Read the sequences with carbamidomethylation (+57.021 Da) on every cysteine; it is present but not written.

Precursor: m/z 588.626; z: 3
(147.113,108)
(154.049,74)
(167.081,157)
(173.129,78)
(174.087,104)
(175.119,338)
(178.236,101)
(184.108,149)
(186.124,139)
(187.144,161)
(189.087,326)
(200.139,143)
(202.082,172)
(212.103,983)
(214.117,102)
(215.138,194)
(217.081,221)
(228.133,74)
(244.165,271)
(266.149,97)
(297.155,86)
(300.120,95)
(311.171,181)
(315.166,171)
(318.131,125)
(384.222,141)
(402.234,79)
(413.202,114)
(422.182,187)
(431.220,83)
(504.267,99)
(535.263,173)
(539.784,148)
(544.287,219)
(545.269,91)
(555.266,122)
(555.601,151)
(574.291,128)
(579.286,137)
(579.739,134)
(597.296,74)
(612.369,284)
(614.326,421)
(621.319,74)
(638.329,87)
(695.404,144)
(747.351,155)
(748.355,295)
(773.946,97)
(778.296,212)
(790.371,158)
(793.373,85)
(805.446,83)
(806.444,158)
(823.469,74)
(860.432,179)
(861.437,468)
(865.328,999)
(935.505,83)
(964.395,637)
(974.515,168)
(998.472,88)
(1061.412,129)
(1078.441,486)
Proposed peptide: SETLVNAQQT(+79.97)PLGTPK - 99%
PTMs: phosphorylation on T10
Formula: C72H123N20O29P
Backbone bonds with an ion: 6 of 15
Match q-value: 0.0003
Protein's organism: Mus musculus
Precursor neutral mass: 1762.856 Da
Order taken from the database: S1-E2, L4-T10, P11-L12, G13-T14
Marked peaks:
(147.113,108) "y1"
(154.049,74) "unassigned"
(167.081,157) "unassigned"
(173.129,78) "unassigned"
(174.087,104) "unassigned"
(175.119,338) "unassigned"
(178.236,101) "unassigned"
(184.108,149) "unassigned"
(186.124,139) "unassigned"
(187.144,161) "unassigned"
(189.087,326) "a2"
(200.139,143) "unassigned"
(202.082,172) "unassigned"
(212.103,983) "unassigned"
(214.117,102) "unassigned"
(215.138,194) "unassigned"
(217.081,221) "b2"
(228.133,74) "unassigned"
(244.165,271) "y2"
(266.149,97) "unassigned"
(297.155,86) "unassigned"
(300.120,95) "b3-H2O"
(311.171,181) "unassigned"
(315.166,171) "unassigned"
(318.131,125) "b3"
(384.222,141) "y4-H2O"
(402.234,79) "y4"
(413.202,114) "b4-H2O"
(422.182,187) "unassigned"
(431.220,83) "unassigned"
(504.267,99) "unassigned"
(535.263,173) "unassigned"
(539.784,148) "unassigned"
(544.287,219) "unassigned"
(545.269,91) "unassigned"
(555.266,122) "unassigned"
(555.601,151) "unassigned"
(574.291,128) "unassigned"
(579.286,137) "unassigned"
(579.739,134) "unassigned"
(597.296,74) "unassigned"
(612.369,284) "y6"
(614.326,421) "unassigned"
(621.319,74) "unassigned"
(638.329,87) "unassigned"
(695.404,144) "y7-H3PO4"
(747.351,155) "unassigned"
(748.355,295) "unassigned"
(773.946,97) "unassigned"
(778.296,212) "unassigned"
(790.371,158) "unassigned"
(793.373,85) "unassigned"
(805.446,83) "unassigned"
(806.444,158) "unassigned"
(823.469,74) "y8-H3PO4"
(860.432,179) "unassigned"
(861.437,468) "unassigned"
(865.328,999) "unassigned"
(935.505,83) "unassigned"
(964.395,637) "unassigned"
(974.515,168) "unassigned"
(998.472,88) "unassigned"
(1061.412,129) "unassigned"
(1078.441,486) "unassigned"
Likely co-fragmented peptide: NSLLNEDLEK [z=2] - 202.08 -> b2 | 315.17 -> b3 | 504.27 -> y4 | 747.35 -> y6 | 860.43 -> y7

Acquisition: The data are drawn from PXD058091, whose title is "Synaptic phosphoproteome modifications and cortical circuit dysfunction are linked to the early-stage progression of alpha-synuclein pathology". Species sampled: Mus musculus. Recorded for this sample: strain: C57; material: sensorimotor cortex homogenate; treatment: alpha-synuclein preformed fibrils; time: 3 months post-injection; extract: phosphopeptide enrichment (PolyMAC). For digestion, trypsin was used. The instrument in this experiment was Orbitrap Fusion Lumos; ions were fragmented by HCD.